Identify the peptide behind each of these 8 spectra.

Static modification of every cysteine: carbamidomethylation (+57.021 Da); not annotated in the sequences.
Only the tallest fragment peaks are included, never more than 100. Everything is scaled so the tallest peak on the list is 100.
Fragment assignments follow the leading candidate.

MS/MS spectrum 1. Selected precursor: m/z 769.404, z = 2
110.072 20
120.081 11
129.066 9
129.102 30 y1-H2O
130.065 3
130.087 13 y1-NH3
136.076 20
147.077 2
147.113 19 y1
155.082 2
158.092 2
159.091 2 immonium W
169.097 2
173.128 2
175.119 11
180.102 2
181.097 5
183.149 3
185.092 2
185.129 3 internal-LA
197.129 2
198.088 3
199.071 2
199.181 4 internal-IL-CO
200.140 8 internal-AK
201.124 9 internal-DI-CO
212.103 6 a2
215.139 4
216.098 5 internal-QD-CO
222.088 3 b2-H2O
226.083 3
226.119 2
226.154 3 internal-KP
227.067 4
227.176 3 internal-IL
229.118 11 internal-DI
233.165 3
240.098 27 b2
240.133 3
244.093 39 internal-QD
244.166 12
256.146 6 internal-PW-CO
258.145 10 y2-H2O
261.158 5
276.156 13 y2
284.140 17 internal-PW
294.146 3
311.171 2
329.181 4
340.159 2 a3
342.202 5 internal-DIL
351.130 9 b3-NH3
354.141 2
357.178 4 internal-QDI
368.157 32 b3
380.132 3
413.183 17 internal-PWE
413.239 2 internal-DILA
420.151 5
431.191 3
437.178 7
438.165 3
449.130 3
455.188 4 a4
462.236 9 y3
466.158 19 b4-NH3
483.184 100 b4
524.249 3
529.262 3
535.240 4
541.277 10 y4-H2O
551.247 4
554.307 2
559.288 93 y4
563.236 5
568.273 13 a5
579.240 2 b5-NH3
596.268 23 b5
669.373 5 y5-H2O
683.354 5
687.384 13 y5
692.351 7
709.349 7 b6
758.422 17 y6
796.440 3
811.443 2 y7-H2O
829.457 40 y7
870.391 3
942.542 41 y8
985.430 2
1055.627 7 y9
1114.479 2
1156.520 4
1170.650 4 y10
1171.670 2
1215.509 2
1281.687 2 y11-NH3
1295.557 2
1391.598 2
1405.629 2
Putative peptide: [-17.0265]-QQQDILAAKPWEK
Confidence in the match: 0.99
Calculated monoisotopic mass: 1536.7936 Da
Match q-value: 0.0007

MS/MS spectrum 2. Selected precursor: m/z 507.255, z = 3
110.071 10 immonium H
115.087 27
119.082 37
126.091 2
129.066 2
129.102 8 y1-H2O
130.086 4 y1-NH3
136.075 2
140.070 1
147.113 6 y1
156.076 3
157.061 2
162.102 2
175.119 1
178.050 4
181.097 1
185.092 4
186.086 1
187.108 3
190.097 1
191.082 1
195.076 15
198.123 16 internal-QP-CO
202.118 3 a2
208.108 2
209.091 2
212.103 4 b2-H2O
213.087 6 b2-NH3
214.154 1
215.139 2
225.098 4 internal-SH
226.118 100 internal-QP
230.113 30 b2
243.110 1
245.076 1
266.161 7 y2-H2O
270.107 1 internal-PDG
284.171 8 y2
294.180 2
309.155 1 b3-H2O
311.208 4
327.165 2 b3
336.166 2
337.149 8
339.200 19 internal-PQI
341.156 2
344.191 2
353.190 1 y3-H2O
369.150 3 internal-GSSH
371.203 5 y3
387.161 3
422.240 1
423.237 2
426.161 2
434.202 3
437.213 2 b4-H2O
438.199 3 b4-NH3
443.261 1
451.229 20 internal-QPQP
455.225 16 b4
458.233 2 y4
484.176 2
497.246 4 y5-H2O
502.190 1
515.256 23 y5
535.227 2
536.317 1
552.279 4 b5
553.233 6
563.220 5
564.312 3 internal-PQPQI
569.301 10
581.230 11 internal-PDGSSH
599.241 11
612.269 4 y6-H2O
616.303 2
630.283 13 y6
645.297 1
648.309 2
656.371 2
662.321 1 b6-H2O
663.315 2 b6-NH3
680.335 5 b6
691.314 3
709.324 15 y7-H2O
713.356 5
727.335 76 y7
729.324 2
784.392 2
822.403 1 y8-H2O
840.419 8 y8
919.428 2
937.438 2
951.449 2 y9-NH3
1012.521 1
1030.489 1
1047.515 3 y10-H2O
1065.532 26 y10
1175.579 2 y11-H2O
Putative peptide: TQPQPQIPDGSSHK
Confidence in the match: 0.99
Calculated monoisotopic mass: 1518.7427 Da
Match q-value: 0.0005
Source protein: NADH dehydrogenase [ubiquinone] 1 alpha subcomplex subunit 7 (LOC118274545, A0A2H1V8C9)
Species: Spodoptera frugiperda

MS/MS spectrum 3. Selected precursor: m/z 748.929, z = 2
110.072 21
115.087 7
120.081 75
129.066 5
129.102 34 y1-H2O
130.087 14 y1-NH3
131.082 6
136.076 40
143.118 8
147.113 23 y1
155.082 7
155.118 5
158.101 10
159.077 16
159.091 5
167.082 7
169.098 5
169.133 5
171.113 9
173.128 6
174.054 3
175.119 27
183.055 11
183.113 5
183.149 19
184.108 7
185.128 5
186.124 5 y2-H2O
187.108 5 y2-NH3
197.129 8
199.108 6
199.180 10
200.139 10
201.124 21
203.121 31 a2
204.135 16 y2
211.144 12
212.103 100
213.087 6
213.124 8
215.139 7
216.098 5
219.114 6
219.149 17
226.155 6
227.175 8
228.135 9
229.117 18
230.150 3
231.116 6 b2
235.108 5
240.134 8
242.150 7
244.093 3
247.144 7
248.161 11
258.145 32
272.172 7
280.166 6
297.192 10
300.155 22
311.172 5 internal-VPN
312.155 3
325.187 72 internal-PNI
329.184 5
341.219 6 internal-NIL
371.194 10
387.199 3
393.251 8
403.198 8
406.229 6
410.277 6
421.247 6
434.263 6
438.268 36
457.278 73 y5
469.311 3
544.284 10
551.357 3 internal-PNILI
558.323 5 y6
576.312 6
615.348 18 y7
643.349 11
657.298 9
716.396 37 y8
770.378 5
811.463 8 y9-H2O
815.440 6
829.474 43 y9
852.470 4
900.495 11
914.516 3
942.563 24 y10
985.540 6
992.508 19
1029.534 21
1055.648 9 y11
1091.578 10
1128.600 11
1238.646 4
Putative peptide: MVPNILITGTPGVGK
Confidence in the match: 0.99
Calculated monoisotopic mass: 1495.8432 Da
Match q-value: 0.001
Source protein: Adenylate kinase isoenzyme 6 homolog (LOC118272098, A0A9R0D8H6)
Species: Spodoptera frugiperda

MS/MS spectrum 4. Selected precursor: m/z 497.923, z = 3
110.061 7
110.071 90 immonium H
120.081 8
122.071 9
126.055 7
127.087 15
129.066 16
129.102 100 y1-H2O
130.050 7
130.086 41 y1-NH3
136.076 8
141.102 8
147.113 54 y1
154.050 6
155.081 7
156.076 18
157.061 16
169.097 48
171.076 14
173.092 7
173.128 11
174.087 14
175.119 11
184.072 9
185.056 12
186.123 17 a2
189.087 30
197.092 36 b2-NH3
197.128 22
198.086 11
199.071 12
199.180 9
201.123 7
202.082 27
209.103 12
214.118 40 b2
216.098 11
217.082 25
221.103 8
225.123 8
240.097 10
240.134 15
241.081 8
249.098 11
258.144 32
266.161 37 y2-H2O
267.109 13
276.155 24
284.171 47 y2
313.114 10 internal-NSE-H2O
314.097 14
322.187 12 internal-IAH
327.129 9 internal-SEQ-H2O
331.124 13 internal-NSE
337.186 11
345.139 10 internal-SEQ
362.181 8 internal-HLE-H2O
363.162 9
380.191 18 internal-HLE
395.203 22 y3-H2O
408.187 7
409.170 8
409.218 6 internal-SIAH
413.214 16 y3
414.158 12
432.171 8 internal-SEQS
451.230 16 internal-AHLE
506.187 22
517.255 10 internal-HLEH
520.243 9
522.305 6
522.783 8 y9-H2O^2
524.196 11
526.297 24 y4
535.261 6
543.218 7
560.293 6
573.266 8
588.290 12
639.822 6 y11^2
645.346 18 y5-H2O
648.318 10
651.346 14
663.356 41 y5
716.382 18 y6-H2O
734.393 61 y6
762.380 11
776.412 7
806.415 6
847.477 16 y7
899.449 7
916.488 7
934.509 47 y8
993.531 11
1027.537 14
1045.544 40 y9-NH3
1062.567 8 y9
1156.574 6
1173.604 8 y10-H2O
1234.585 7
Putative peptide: VNSEQSIAHLEHK
Confidence in the match: 0.99
Calculated monoisotopic mass: 1490.7478 Da
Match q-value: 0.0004

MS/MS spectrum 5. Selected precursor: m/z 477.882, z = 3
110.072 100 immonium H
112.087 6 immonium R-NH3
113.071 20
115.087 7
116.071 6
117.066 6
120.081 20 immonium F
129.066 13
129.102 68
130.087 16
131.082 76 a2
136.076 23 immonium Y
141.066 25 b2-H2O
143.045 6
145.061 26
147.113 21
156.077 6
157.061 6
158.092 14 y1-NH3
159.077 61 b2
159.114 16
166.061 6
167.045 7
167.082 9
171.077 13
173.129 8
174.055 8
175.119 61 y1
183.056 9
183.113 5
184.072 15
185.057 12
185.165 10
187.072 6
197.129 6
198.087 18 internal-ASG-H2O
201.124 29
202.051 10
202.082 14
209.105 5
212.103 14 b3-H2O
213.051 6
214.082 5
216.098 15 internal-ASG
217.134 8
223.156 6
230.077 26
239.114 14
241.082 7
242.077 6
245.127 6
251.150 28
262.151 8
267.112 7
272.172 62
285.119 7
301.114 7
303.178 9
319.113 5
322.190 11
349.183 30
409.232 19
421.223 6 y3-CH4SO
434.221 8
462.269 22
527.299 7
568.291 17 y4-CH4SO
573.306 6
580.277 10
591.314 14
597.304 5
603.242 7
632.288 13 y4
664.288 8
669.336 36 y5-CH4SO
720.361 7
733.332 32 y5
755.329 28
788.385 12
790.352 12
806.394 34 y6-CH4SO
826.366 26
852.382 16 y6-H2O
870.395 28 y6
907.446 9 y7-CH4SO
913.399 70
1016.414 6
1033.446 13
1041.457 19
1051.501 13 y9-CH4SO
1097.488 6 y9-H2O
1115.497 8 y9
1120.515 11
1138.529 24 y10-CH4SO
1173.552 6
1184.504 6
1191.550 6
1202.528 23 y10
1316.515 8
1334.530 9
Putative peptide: ASASGSTHTFM[+15.9949]YR
Confidence in the match: 0.99
Calculated monoisotopic mass: 1430.6249 Da
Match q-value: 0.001

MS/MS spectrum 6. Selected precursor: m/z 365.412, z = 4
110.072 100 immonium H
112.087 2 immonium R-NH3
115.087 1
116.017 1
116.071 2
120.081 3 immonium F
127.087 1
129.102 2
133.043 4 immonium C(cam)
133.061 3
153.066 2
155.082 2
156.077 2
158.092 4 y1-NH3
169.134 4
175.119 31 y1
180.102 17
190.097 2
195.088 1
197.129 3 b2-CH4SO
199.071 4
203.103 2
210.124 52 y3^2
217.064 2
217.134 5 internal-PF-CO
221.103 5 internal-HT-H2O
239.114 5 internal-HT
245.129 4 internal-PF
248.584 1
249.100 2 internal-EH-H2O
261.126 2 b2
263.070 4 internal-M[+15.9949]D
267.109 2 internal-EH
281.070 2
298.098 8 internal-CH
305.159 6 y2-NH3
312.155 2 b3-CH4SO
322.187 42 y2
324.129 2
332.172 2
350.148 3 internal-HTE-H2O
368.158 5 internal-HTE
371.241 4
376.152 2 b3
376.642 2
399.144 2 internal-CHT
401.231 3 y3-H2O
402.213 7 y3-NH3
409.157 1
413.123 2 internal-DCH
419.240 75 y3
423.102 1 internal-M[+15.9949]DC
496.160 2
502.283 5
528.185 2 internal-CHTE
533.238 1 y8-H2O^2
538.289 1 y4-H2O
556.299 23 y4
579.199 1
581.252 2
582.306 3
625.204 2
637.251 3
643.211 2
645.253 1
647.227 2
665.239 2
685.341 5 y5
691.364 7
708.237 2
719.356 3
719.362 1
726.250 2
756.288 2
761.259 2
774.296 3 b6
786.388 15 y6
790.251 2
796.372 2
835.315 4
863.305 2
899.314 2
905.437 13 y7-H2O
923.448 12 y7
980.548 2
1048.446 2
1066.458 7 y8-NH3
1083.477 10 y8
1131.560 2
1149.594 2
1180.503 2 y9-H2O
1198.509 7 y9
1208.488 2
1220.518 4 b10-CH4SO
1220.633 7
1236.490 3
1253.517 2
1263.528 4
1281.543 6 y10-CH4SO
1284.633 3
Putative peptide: LM[+15.9949]DCHTEHPFR
Confidence in the match: 0.99
Calculated monoisotopic mass: 1457.6180 Da
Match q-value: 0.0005
Source protein: COX assembly mitochondrial protein (SFRICE_007483, A0A2H1WG66)
Species: Spodoptera frugiperda

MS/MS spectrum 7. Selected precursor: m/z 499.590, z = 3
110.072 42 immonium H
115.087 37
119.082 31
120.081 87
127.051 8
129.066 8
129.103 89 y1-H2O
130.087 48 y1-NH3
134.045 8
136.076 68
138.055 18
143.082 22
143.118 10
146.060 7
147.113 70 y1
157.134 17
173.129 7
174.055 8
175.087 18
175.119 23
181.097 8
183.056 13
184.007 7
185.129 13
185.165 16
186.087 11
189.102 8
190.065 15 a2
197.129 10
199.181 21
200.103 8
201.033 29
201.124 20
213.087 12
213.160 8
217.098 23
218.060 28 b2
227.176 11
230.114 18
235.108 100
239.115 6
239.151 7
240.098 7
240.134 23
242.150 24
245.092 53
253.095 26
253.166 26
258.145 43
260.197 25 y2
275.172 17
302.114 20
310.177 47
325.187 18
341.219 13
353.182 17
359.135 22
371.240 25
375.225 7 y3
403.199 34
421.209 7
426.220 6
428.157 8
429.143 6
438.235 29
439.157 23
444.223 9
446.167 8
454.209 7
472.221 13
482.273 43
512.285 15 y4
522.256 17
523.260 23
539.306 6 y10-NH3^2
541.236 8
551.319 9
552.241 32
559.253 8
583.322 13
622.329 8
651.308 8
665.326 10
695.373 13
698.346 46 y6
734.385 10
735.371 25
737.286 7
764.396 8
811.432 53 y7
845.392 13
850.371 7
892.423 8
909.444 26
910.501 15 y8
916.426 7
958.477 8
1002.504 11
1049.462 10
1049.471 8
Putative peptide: GCQGALVLGEHDLK
Confidence in the match: 0.99
Calculated monoisotopic mass: 1495.7453 Da
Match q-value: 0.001

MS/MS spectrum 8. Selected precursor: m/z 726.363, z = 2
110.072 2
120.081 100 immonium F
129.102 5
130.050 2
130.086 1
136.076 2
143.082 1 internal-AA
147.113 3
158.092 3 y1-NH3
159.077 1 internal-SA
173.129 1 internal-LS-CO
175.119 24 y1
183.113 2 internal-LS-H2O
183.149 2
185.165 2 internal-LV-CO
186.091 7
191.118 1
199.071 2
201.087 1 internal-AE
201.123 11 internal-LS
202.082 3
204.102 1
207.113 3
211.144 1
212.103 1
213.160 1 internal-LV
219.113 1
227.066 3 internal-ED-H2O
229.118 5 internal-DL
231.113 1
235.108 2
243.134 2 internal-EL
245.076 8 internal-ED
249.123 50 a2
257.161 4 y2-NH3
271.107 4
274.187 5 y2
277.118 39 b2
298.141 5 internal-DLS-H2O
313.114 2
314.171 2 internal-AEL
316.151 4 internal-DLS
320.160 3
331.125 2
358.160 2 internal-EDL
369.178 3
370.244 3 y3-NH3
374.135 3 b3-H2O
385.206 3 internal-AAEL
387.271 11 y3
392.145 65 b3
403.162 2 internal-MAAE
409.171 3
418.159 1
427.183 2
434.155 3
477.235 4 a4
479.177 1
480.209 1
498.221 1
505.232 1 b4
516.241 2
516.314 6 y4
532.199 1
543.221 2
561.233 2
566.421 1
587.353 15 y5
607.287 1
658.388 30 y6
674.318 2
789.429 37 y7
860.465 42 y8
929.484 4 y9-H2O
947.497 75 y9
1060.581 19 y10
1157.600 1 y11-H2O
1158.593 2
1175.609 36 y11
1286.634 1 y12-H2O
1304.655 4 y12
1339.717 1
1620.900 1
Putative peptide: FEDLSAMAAELVR
Confidence in the match: 0.99
Calculated monoisotopic mass: 1450.7126 Da
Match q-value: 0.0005

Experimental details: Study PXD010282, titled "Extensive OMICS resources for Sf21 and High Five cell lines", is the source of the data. Species in the dataset: Spodoptera frugiperda and Trichoplusia ni. Cleavage enzyme: trypsin. Peaks come from MaxQuant's processed lists, in which most multiply charged fragments are given as 1+.